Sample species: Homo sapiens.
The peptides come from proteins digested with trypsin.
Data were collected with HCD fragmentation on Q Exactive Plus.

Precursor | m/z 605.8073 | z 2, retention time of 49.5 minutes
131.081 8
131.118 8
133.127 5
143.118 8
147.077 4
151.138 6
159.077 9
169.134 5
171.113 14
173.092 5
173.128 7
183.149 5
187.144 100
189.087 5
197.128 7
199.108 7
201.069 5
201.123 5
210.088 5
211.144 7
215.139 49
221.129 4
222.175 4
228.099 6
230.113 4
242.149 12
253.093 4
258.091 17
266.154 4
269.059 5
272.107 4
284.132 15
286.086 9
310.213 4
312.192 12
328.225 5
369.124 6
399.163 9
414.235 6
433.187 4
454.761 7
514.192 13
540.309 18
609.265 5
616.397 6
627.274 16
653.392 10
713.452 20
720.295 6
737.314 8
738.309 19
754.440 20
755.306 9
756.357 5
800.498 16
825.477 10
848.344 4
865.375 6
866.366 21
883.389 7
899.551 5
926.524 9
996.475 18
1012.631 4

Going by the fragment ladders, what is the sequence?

Neutral precursor mass: 1209.600 Da, from m/z 605.8073 at charge 2+.

The y-ion series, read from the C-terminus, with a start of 19.018 (water plus a proton):
y1 147.077: +128.059 = Q
y2 284.132: +137.055 = H
y3 399.163: +115.031 = D
y4 514.192: +115.029 = D
y5 627.274: +113.082 = L/I
y7 883.389: +256.115 = a gap consistent with Q + Q
y8 996.475: +113.086 = L/I
What remains between the final y ion and the whole peptide (MH+)? 214.13 = a gap consistent with L/I + T

b-ion ladder, read starting at the N-terminus, from a single proton (1.007):
b2 215.139: +214.132 = a gap consistent with L/I + T
b3 328.225: +113.086 = L/I

What the steps support is (214.132 Da)L(256.115 Da)LDDHQ; they leave the rest open. Read L as L or I.

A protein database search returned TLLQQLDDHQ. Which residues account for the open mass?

214.132 = TL (calculated 214.132)
256.115 = QQ (calculated 256.117)
Calculated mass 1209.599 Da; observed 1209.600 Da.

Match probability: 99%
What each peak is: 147.077 [y1] | 187.144 [a2] | 197.128 [b2-H2O] | 215.139 [b2] | 242.149 [LQ internal] | 253.093 [DH internal] | 284.132 [y2] | 310.213 [b3-H2O] | 328.225 [b3] | 399.163 [y3] | 514.192 [y4] | 609.265 [y5-H2O] | 627.274 [y5] | 737.314 [y6-H2O] | 738.309 [y6-NH3] | 865.375 [y7-H2O] | 866.366 [y7-NH3] | 883.389 [y7] | 996.475 [y8]